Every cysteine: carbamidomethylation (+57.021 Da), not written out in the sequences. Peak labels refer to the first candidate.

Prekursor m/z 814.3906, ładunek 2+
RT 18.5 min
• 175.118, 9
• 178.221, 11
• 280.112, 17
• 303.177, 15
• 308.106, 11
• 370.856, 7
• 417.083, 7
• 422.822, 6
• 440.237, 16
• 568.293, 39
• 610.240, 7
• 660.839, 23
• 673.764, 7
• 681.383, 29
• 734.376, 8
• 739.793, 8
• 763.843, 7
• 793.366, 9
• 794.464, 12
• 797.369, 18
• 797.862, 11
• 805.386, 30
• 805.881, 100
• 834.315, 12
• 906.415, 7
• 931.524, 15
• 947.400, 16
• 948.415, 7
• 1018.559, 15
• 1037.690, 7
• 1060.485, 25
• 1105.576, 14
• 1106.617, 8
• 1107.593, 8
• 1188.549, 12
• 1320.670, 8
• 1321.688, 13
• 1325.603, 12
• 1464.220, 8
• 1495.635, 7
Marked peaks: 175.118: y1, 303.177: y2, 440.237: y3, 568.293: y4, 681.383: y5, 794.464: y6, 931.524: y7, 1018.559: y8, 1105.576: y9, 1320.670: y11, 660.839: y11^2, 734.376: y12^2, 308.106: b2, 610.240: b5, 834.315: b7, 947.400: b8, 1060.485: b9, 1188.549: b10, 1325.603: b11, 280.112: a2, 805.386: precursor-H2O^2, 805.881: precursor-NH3^2
Leading candidate: CFSQSSHLIQHQR [0.99]
Molecular formula: C68H106N24O21S; Error: -1.1 ppm; Bonds covered: 11 of 12; Observed mass: 1626.767 Da; Order not fixed by the main ion series: S3-Q4

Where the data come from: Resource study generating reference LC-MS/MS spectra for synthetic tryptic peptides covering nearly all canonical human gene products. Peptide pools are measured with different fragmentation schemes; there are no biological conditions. Experimental condition: run type: standard. Fragmentation: HCD. Sample: chemically synthesised peptides.